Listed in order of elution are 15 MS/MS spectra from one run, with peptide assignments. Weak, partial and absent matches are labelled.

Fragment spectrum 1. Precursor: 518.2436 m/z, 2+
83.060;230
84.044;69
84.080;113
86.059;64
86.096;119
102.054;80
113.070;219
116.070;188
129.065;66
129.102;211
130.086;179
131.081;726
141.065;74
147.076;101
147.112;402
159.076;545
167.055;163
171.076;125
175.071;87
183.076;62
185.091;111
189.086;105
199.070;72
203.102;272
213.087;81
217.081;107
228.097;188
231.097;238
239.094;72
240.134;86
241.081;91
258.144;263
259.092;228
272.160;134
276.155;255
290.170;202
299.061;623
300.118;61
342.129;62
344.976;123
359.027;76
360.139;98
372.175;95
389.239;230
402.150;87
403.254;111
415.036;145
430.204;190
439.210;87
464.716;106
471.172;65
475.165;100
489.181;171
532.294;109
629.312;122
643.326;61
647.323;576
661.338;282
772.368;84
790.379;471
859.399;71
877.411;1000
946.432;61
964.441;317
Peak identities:
- immonium E-H2O, 84.044
- immonium K-NH3, 84.080
- immonium L/I, 86.096
- immonium E, 102.054
- y1-H2O, 129.102
- y1-NH3, 130.086
- a2, 131.081
- b2-H2O, 141.065
- internal SS-CO, 147.076
- y1, 147.112
- b2, 159.076
- internal SS, 175.071
- internal SE-CO, 189.086
- internal SE-H2O, 199.070
- internal SE, 217.081
- b3-H2O, 228.097
- internal EE-CO, 231.097
- internal EE-H2O, 241.081
- y2-H2O, 258.144
- internal EE, 259.092
- y2, 276.155
- y3, 389.239
- internal EEE(+14.02), 402.150
- y7-H2O^2, 430.204
- y7^2, 439.210
- internal SEEE(+14.02), 489.181
- y4, 532.294
- y5-H2O, 643.326
- y5, 661.338
- y6-H2O, 772.368
- y6, 790.379
- y7-H2O, 859.399
- y7, 877.411
- y8-H2O, 946.432
- y8, 964.441
Candidates:
1. ASSEEE(+14.02)IEK	0.50
2. ASSEEEIE(+14.02)K	0.30
3. other	0.20
The fragments leave the site open.

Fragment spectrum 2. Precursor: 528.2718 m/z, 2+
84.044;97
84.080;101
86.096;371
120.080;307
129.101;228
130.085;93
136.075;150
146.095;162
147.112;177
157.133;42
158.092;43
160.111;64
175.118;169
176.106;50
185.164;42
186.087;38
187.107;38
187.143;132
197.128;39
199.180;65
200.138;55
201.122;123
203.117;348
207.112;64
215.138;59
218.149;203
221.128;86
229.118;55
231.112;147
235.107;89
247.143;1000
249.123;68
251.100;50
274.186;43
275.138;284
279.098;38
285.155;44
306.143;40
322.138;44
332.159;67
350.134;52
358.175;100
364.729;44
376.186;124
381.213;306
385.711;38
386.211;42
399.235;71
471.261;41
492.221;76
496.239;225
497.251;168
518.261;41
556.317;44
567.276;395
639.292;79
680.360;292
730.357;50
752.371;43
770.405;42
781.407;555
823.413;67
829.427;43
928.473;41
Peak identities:
- immonium K-NH3, 84.080
- immonium L/I, 86.096
- immonium F, 120.080
- y1-H2O, 129.101
- y1-NH3, 130.085
- immonium Y, 136.075
- y1, 147.112
- internal TI-CO, 187.143
- internal TI-H2O, 197.128
- y2-H2O, 200.138
- y2-NH3, 201.122
- internal YA-CO, 207.112
- internal TI, 215.138
- y2, 218.149
- internal FT-CO, 221.128
- internal FT-H2O, 231.112
- internal YA, 235.107
- a2, 247.143
- internal FT, 249.123
- internal DY-CO, 251.100
- b2, 275.138
- internal DY, 279.098
- internal ADY, 350.134
- b3-H2O, 358.175
- b3, 376.186
- y3, 381.213
- b4-H2O, 471.261
- y4, 496.239
- y5, 567.276
- y6, 680.360
- y7, 781.407
- y8, 928.473
Candidates:
1. (+26.02)-TFTIADYAK	0.85
2. other	0.15
Monoisotopic mass: 1054.5335 Da
Explained intensity: 72%
Cleavages seen: 8 of 8

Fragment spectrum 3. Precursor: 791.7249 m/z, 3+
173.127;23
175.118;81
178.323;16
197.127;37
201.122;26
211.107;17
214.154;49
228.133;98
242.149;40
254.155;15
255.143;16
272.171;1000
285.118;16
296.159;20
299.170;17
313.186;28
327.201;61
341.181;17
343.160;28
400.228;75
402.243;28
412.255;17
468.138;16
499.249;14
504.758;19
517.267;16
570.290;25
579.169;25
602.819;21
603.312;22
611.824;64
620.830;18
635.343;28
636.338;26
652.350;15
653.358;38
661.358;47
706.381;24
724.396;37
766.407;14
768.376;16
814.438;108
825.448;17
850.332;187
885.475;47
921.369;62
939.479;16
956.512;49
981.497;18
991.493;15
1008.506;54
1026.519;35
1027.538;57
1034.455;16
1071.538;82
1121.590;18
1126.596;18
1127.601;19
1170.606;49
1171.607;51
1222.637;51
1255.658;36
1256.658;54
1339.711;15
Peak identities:
- internal SI-CO, 173.127
- y1, 175.118
- internal PV, 197.127
- internal SI, 201.122
- a2, 214.154
- b2, 242.149
- y2-NH3, 255.143
- y2, 272.171
- b3-NH3, 296.159
- b3, 313.186
- internal SGPV, 341.181
- y3, 400.228
- internal PDSC(+47.98)Q, 579.169
- b7-H2O, 635.343
- b7-NH3, 636.338
- b7, 653.358
- b8-H2O, 706.381
- b8, 724.396
- b9, 825.448
- y7, 850.332
- y8, 921.369
- b11, 939.479
- b12-H2O, 1008.506
- b12, 1026.519
- y9, 1034.455
- b13-H2O, 1121.590
- b14-H2O, 1222.637
- b15, 1339.711
Candidates:
1. QIASGPVATGGSITVLAPDSC(+47.98)QPR	0.85
2. other	0.15
Monoisotopic mass: 2372.1642 Da
Explained intensity: 63%
Cleavages seen: 13 of 23

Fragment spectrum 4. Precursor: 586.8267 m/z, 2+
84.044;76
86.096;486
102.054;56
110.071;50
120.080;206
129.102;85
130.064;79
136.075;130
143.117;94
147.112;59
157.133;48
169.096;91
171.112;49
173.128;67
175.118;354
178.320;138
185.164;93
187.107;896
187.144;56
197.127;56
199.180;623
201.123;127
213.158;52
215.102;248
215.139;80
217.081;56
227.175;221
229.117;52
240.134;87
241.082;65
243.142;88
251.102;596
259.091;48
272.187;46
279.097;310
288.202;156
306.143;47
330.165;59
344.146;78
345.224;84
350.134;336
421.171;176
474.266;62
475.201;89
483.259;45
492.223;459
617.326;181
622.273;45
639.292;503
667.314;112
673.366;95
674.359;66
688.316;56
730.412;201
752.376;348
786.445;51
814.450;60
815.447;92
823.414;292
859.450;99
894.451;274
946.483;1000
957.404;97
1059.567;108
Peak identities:
- immonium E-H2O, 84.044
- immonium L/I, 86.096
- immonium E, 102.054
- y1, 175.118
- a2, 199.180
- b2, 227.175
- internal ISE, 330.165
- y3, 345.224
- y4, 474.266
- y5, 617.326
- y6, 730.412
- y7, 859.450
- y8, 946.483
- y9, 1059.567
Candidates:
1. IISEIE(+14.02)EIGR	0.85
2. other	0.15
Monoisotopic mass: 1171.6449 Da
Explained intensity: 32%
Cleavages seen: 8 of 9

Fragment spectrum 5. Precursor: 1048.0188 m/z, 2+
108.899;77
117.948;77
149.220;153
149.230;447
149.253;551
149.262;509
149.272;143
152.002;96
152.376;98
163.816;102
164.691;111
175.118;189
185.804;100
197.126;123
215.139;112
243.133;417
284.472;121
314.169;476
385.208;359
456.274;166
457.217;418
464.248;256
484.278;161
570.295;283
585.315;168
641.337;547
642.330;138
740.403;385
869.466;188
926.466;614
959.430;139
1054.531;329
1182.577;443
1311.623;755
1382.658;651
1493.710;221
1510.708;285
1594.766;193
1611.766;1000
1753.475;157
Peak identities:
- y1, 175.118
- a2, 215.139
- b2, 243.133
- b3, 314.169
- b4, 385.208
- y4, 457.217
- b5, 484.278
- y5, 570.295
- b6, 585.315
- y6, 641.337
- y7, 740.403
- y9, 926.466
- y10, 1054.531
- y11, 1182.577
- y12, 1311.623
- y13, 1382.658
- y14-NH3, 1493.710
- y14, 1510.708
- y15-NH3, 1594.766
- y15, 1611.766
Candidates:
1. LEAAVTQAEQQGEVALND(-18.01)AR	0.85
2. other	0.15
Monoisotopic mass: 2094.0342 Da
Explained intensity: 68%
Cleavages seen: 15 of 19

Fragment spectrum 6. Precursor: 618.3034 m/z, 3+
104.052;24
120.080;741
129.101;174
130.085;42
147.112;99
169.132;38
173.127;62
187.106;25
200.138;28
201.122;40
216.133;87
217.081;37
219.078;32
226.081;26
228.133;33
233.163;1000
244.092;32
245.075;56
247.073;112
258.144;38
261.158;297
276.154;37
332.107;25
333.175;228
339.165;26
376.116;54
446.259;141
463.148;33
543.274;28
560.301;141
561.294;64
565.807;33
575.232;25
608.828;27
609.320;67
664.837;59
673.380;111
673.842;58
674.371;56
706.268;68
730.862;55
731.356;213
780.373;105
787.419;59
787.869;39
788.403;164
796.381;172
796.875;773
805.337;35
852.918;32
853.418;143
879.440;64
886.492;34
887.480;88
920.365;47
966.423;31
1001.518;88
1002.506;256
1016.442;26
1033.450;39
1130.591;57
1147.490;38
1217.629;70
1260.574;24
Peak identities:
- immonium M, 104.052
- immonium F, 120.080
- y1-H2O, 129.101
- y1-NH3, 130.085
- y1, 147.112
- internal IN-CO, 200.138
- internal SK, 216.133
- internal ES, 217.081
- internal MD-CO, 219.078
- internal IN, 228.133
- a2, 233.163
- internal DE, 245.075
- internal MD, 247.073
- y2-H2O, 258.144
- b2, 261.158
- y2, 276.154
- internal DES, 332.107
- y3, 333.175
- internal MDE, 376.116
- y4, 446.259
- internal MDES, 463.148
- y5-NH3, 543.274
- y5, 560.301
- y10^2, 565.807
- y11^2, 609.320
- y12-H2O^2, 664.837
- y6, 673.380
- y12^2, 673.842
- y13^2, 731.356
- b14-H2O^2, 780.373
- y14-H2O^2, 787.869
- y7, 788.403
- y14^2, 796.875
- y15^2, 853.418
- y8, 887.480
- b8, 966.423
- y9, 1002.506
- y10, 1130.591
- y11, 1217.629
Candidates:
1. FLMDESKDVN(+0.98)INIGEK	0.75
2. FLMDESKDVNIN(+0.98)IGEK	0.20
The fragments leave the site open.

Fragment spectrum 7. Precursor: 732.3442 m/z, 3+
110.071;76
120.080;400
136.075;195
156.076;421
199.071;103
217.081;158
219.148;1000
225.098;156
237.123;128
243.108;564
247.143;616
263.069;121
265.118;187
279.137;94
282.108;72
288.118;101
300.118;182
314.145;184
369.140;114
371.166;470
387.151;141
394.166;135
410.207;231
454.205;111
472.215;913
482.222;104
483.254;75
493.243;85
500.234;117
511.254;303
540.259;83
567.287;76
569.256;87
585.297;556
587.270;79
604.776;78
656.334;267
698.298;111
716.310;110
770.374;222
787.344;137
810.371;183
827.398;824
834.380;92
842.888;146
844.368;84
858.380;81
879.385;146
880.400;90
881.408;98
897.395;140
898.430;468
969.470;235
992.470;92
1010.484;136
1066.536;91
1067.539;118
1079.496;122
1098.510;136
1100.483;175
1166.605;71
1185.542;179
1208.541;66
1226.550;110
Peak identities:
- immonium H, 110.071
- immonium F, 120.080
- immonium Y, 136.075
- y1, 156.076
- internal SE-H2O, 199.071
- internal SE, 217.081
- a2, 219.148
- y2-H2O, 225.098
- internal YT-CO, 237.123
- y2, 243.108
- b2, 247.143
- internal YT, 265.118
- internal PSD-H2O, 282.108
- internal SEA, 288.118
- internal PSD, 300.118
- y3, 314.145
- y4, 371.166
- internal PSDS, 387.151
- b3, 410.207
- y5-H2O, 454.205
- y5, 472.215
- b4-H2O, 493.243
- internal PSDSL, 500.234
- b4, 511.254
- y6-H2O, 567.287
- y6, 585.297
- internal PSDSLS, 587.270
- y7, 656.334
- y8, 770.374
- b7, 810.371
- y9, 827.398
- y18-NH3^2, 834.380
- y18^2, 842.888
- b8-H2O, 879.385
- y10-NH3, 881.408
- b8, 897.395
- y10, 898.430
- y11, 969.470
- b9-H2O, 992.470
- b9, 1010.484
- b10-H2O, 1079.496
- y12, 1098.510
- y13, 1185.542
- b11-H2O, 1208.541
- b11, 1226.550
Candidates:
1. FVYTPSDSLSEAAGNAITGASH	0.99
Monoisotopic mass: 2194.0178 Da
Explained intensity: 85%
Cleavages seen: 18 of 21
Cleavage: one end was not made by the enzyme

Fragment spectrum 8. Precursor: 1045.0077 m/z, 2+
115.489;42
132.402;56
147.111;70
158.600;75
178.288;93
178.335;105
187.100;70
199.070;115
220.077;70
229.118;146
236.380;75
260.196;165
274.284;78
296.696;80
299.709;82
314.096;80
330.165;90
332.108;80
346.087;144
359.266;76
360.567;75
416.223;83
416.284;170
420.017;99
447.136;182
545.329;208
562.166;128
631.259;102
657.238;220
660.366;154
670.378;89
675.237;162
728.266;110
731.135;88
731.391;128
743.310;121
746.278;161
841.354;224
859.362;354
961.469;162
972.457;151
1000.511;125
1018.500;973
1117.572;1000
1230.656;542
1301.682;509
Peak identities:
- y1, 147.111
- b2, 229.118
- y2, 260.196
- internal DTD-H2O, 314.096
- b3, 330.165
- internal DTD, 332.108
- internal DDD, 346.087
- y3, 359.266
- y4, 416.284
- internal DTDD, 447.136
- y5, 545.329
- b6-H2O, 657.238
- y6, 660.366
- b6, 675.237
- y7, 731.391
- b8-H2O, 841.354
- b8, 859.362
- y9, 961.469
- b9, 972.457
- y10, 1018.500
- y11, 1117.572
- y12, 1230.656
- y13, 1301.682
Candidates:
1. LDTDDDLAIVGTEADEGVIK	0.75
2. other	0.25

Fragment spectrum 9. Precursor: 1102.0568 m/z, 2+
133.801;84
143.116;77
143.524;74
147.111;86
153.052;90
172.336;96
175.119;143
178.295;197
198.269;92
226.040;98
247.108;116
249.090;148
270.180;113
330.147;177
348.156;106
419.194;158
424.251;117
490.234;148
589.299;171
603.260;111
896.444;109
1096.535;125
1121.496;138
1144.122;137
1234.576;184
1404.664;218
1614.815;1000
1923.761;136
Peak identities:
- a2, 143.116
- y1, 147.111
- internal VM(+15.99), 247.108
- internal M(+15.99)T, 249.090
- b3, 270.180
- internal VM(+15.99)T-H2O, 330.147
- internal VM(+15.99)T, 348.156
- internal VM(+15.99)TA, 419.194
- b6, 589.299
- y11, 1121.496
- y12, 1234.576
- y16, 1614.815
Candidates:
1. AVVM(+15.99)TAPIAVLDSEASLDAADK	0.90
Monoisotopic mass: 2202.1090 Da
Explained intensity: 56%
Cleavages seen: 5 of 21
Cleavage: one end was not made by the enzyme

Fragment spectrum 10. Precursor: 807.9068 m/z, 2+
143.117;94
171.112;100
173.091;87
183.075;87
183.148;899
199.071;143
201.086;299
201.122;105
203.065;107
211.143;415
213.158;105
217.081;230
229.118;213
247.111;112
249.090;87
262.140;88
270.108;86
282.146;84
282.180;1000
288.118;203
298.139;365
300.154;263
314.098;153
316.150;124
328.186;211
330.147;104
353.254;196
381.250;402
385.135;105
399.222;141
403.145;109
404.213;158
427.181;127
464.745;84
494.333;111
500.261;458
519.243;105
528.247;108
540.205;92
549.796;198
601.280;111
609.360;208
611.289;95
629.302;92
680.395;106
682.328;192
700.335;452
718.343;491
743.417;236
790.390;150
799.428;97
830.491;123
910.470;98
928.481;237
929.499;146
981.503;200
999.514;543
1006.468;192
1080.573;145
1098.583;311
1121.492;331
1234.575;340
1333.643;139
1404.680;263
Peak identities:
- a2, 183.148
- b2, 211.143
- y2, 262.140
- internal SEA-H2O, 270.108
- b3, 282.180
- internal SEA, 288.118
- internal LDA, 300.154
- y3-NH3, 316.150
- internal VLD, 328.186
- a4, 353.254
- b4, 381.250
- internal AVLD, 399.222
- internal DSEA, 403.145
- y4, 404.213
- b5, 494.333
- y5, 519.243
- b6, 609.360
- y8, 790.390
- y10, 1006.468
- y11, 1121.492
- y12, 1234.575
- y13, 1333.643
- y14, 1404.680
Candidates:
1. PIAVLDSEASLDAADK	0.90
Monoisotopic mass: 1613.8148 Da
Explained intensity: 46%
Cleavages seen: 9 of 15
Cleavage: one end was not made by the enzyme

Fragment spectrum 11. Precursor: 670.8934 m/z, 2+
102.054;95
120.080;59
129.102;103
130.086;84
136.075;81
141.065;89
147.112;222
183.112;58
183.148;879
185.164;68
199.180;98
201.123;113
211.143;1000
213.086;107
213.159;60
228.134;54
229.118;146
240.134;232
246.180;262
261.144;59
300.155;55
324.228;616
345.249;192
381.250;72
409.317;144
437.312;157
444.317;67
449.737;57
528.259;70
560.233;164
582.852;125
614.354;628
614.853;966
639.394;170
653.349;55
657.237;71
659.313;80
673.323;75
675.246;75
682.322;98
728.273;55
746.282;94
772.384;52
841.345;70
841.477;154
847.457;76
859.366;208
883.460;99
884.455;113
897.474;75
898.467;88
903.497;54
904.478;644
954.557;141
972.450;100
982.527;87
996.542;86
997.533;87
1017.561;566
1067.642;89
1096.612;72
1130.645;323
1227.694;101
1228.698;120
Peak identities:
- immonium E, 102.054
- y1-H2O, 129.102
- y1-NH3, 130.086
- immonium Y, 136.075
- y1, 147.112
- a2, 183.148
- internal LV-CO, 185.164
- b2, 211.143
- internal LV, 213.159
- y2, 246.180
- b3, 324.228
- y11^2, 614.354
- b8, 883.460
- b9, 982.527
- y9, 1017.561
- y10, 1130.645
- y11, 1227.694
- y11 iso1, 1228.698
Candidates:
1. IPLVGE(-18.01)EYVLVK	0.55
2. IPVLGE(-18.01)EYVLVK	0.10
3. IPVLGEE(-18.01)YVLVK	0.10
4. other	0.25

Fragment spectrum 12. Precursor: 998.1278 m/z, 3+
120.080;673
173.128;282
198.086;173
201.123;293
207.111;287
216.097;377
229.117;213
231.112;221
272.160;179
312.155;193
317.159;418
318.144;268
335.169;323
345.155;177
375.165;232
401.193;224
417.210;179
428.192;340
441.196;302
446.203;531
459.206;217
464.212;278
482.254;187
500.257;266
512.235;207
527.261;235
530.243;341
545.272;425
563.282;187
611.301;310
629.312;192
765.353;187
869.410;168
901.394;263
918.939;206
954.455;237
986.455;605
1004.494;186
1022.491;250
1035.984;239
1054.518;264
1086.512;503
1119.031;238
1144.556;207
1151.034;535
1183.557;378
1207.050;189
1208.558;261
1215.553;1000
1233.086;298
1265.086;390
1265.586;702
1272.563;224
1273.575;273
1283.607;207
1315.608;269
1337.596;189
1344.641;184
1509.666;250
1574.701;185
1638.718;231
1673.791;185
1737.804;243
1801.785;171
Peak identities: no assignments
Candidates: none found

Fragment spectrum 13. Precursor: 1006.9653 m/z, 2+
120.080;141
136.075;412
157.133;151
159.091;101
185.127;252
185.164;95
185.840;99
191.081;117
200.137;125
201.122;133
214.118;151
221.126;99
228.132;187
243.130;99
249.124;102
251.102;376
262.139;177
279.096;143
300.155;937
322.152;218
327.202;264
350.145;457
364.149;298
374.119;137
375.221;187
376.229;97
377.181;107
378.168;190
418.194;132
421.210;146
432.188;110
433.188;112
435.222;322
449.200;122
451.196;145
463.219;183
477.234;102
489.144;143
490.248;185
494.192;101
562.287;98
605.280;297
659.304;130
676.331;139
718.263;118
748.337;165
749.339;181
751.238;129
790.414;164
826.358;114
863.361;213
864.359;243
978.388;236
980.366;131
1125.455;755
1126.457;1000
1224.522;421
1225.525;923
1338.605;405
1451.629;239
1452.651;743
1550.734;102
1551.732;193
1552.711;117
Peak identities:
- immonium F, 120.080
- immonium Y, 136.075
- a2, 157.133
- b2, 185.127
- y2, 262.139
- b3, 300.155
- internal VNL, 327.202
- internal DDE(+14.02), 374.119
- y3, 375.221
- internal YVN, 377.181
- internal DYV, 378.168
- a4, 435.222
- internal ADYV, 449.200
- b4, 463.219
- internal DDE(+14.02)D, 489.144
- y4, 490.248
- b5, 562.287
- y5, 605.280
- b6-NH3, 659.304
- b6, 676.331
- y6, 748.337
- y7, 863.361
- y8, 978.388
- y9, 1125.455
- y9 iso1, 1126.457
- y10, 1224.522
- y12, 1451.629
- y13, 1550.734
Candidates:
1. IADYVNLVFDDE(+14.02)DDLDK	0.85
2. other	0.15
Monoisotopic mass: 2011.9262 Da
Explained intensity: 52%
Cleavages seen: 14 of 16

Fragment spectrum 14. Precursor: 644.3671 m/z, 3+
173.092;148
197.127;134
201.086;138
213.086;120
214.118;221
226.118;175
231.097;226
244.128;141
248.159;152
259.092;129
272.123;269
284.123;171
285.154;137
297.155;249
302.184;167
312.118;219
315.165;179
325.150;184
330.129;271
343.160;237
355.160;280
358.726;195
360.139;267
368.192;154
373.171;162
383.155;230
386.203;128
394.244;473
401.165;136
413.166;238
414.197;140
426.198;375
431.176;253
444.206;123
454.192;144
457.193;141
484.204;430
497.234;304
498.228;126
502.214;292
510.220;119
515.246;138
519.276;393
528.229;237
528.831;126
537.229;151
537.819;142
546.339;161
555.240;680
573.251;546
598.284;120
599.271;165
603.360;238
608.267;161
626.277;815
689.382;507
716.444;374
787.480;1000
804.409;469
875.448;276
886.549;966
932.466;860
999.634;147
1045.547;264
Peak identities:
- b2, 197.127
- y2, 248.159
- internal GDV, 272.123
- b6^2, 302.184
- internal DGLG, 343.160
- b7^2, 358.726
- internal GDVT, 373.171
- b8^2, 394.244
- y5, 519.276
- b11^2, 528.831
- b5, 546.339
- b6, 603.360
- y7, 689.382
- b7, 716.444
- b8, 787.480
- y8, 804.409
- y9, 875.448
- b9, 886.549
- y10, 932.466
- b10, 999.634
- y11, 1045.547
Candidates:
1. (+26.02)-IGVIHGLAVLGADGLGDVTK	0.65
2. other	0.35

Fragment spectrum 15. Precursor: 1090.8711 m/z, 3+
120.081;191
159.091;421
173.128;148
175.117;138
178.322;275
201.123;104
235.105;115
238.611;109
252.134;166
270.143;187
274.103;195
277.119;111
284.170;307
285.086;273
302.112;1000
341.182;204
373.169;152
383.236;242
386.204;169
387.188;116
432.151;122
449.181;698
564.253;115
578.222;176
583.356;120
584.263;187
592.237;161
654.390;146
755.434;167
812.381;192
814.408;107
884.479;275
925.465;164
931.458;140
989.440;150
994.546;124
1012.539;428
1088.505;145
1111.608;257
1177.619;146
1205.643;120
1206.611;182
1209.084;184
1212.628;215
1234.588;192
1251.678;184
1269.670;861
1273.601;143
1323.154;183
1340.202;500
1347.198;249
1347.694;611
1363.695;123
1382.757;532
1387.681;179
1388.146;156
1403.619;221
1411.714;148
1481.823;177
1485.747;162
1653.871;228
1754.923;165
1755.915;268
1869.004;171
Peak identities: no assignments
Candidates: no peptide assigned

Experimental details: The material is from Methanococcus maripaludis. Recorded for this sample: material: Strep-Tactin affinity-purified protein complexes. The digest was prepared with trypsin. Measurements were performed with Orbitrap Fusion Lumos as the instrument.